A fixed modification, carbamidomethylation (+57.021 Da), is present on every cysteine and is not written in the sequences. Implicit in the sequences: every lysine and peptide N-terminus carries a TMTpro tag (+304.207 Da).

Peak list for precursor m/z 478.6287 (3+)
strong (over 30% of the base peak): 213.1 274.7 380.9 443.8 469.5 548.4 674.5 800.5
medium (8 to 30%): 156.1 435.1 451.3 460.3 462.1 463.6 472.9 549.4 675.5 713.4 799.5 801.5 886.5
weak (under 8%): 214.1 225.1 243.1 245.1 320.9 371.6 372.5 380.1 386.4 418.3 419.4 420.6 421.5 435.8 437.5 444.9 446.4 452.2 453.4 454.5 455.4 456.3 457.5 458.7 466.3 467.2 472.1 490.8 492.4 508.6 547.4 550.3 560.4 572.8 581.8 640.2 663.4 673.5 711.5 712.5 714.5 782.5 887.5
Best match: LAANPDPK
Confidence: 0.99
Chemical formula: C52[13C]14H110N12[15N]4O18
Precursor error: +7.5 ppm
Matched intensity: 59%
Cleavages seen: 6 of 7
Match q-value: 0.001
Species: Homo sapiens
Neutral mass: 1432.864 Da
Order taken from the database: none
Fragment matches:
274.7: y2++
380.9: y4++
418.3: b1+
435.1: b6-H2O++
443.8: b6++
451.3: y1+
472.9: precursor-H2O+++
548.4: y2+
549.4: y2+ isotope
560.4: b3+
663.4: y3+
674.5: b4+
675.5: b4+ isotope
886.5: b6+
887.5: b6+ isotope

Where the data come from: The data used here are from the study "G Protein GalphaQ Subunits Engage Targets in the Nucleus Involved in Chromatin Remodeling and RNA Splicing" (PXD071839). Species sampled: Homo sapiens. Sample details: strain: HEK293A; material: cells; extract: streptavidin pulldown of biotinylated proteins; multiplexed conditions: Galphaq(Q209L)-TurboID, Galphaq(wild type)-TurboID, TurboID-CaaX control. The protease used was trypsin. Data were collected with CID fragmentation on Orbitrap Fusion. Expect fragment mass errors of up to 0.5 m/z.